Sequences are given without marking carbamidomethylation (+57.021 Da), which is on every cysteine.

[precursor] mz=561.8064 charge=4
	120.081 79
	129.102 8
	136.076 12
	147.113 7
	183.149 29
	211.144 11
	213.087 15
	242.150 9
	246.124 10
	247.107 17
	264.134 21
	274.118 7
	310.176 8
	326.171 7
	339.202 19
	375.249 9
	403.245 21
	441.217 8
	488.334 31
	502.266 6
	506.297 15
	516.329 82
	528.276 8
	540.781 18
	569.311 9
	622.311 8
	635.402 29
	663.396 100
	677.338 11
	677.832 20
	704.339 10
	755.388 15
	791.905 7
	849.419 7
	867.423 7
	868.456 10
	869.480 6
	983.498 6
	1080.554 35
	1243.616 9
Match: RFVIFPIQYPDIWKMYK
Match probability: 99%
PTMs: none
Monoisotopic mass: 2243.1965 Da
Error: -0.0 ppm
Intensity explained: 83%
Protein: Ribonucleoside-diphosphate reductase subunit M2 B (RRM2B, Q7LG56)
Protein positions: 41-57
Taxon: Homo sapiens
Measured neutral mass: 2243.196 Da
Ions assigned:
Imm-F: 120.081
y1-H2O: 129.102
Imm-Y: 136.076
y1: 147.113
int PI-CO: 183.149
int PI: 211.144
int PD: 213.087
int IQ: 242.150
y2: 310.176
int PDI: 326.171
int PIQ: 339.202
a3: 375.249
b3: 403.245
y3: 441.217
a4: 488.334
int PIQY: 502.266
b4: 516.329
y8++: 540.781
y4: 569.311
y9++: 622.311
a5: 635.402
b5: 663.396
y10-H2O++: 677.338
y10-NH3++: 677.832
y5: 755.388
y7: 983.498
y8: 1080.554
y9: 1243.616

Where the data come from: Sample source (organism): Homo sapiens. The proteins underwent trypsin digestion. Frag. method: HCD.